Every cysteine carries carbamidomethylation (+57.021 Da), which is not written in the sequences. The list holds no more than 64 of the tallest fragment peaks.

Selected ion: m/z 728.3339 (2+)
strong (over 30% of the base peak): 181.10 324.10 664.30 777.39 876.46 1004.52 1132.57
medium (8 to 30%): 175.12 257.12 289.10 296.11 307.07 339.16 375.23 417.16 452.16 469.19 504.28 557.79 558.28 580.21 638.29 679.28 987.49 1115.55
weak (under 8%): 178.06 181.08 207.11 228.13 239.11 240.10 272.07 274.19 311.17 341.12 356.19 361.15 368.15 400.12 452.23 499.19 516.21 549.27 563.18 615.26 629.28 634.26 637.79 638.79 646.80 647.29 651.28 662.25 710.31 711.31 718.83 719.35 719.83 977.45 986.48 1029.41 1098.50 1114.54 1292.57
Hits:
#1 YCQQVLCETVR	0.99
Modified residues: only the fixed ones
Monoisotopic mass: 1454.6646 Da
Precursor error: -7.8 ppm
Bonds covered: 9 of 10
Taxon: Cricetulus griseus
Measured neutral mass: 1454.653 Da
Order not shown by the fragments: Y1-C2
Peak labels: 777.39 (y6) | 1132.57 (y9) | 876.46 (y7) | 1004.52 (y8) | 664.30 (y5) | 324.10 (b2) | 1115.55 (y9-NH3) | 557.79 (y9-H2O++) | 175.12 (y1) | 289.10 (internal CQ) | 580.21 (b4) | 504.28 (y4) | 296.11 (a2) | 375.23 (y3) | 452.16 (b3) | 558.28 (y9-NH3++) | 987.49 (y8-NH3) | 257.12 (internal QQ) | 638.29 (y10-NH3++) | 417.16 (internal CQQ) | 679.28 (b5) | 274.19 (y2) | 719.83 (prec-NH3++) | 647.29 (y5-NH3) | 662.25 (b5-NH3) | 356.19 (internal QQV)

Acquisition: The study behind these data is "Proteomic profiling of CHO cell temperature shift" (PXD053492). Sample origin: Cricetulus griseus. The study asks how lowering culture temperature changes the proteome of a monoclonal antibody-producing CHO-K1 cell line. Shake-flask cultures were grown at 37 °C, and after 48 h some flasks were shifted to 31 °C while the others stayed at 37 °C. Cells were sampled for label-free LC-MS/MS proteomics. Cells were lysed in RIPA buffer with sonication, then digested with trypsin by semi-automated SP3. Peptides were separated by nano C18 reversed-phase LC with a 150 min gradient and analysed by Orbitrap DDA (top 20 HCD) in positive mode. Sample conditions: strain: CHO-K1 (monoclonal antibody producing); material: cells; medium: SFM-II; treatment: temperature shift to 31 °C. Proteolysis: trypsin. For these measurements the instrument was Orbitrap Eclipse and fragmentation was done by HCD.